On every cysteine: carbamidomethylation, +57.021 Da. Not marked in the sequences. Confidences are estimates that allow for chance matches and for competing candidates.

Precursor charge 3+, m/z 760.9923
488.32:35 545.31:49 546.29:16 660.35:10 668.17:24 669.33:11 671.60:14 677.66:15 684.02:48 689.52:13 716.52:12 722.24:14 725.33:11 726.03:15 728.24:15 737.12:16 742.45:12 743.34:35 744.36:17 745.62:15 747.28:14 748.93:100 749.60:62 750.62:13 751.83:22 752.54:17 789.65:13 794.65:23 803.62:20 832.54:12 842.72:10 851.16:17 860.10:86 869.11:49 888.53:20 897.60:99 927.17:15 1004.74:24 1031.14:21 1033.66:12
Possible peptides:
* EEENENAMEELMSSLGPSER (0.90)
PTMs: none
Calculated mass: 2279.9522 Da
Matched intensity: 40%
Cleavages seen: 5 of 19
Taxon: Magallana gigas
Precursor neutral mass: 2279.955 Da
Residues the ladder does not order: E1-M8, E9-M12, S14-L15, P17-R20
Explained peaks:
488.32 35 y4
545.31 49 y5
546.29 16 y5 iso1
660.35 10 none
668.17 24 y12^2+
669.33 11 none
671.60 14 none
677.66 15 none
684.02 48 none
689.52 13 none
716.52 12 b12-H2O^2+
722.24 14 none
725.33 11 none
726.03 15 none
728.24 15 none
737.12 16 none
742.45 12 none
743.34 35 none
744.36 17 none
745.62 15 y7
747.28 14 none
748.93 100 none
749.60 62 none
750.62 13 none
751.83 22 none
752.54 17 none
789.65 13 none
794.65 23 none
803.62 20 b14-H2O^2+
832.54 12 y8
842.72 10 none
851.16 17 none
860.10 86 b15-H2O^2+
869.11 49 b15^2+
888.53 20 none
897.60 99 b16^2+
927.17 15 none
1004.74 24 none
1031.14 21 none
1033.66 12 none

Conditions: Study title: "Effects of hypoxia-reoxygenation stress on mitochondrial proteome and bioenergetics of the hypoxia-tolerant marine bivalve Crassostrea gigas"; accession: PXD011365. Sample organism: Magallana gigas. Conditions of this sample: material: gill mitochondria; extract: phosphoprotein-enriched mitochondrial proteins. Protease used: trypsin. The fragment scans are low resolution (about ±0.5 m/z).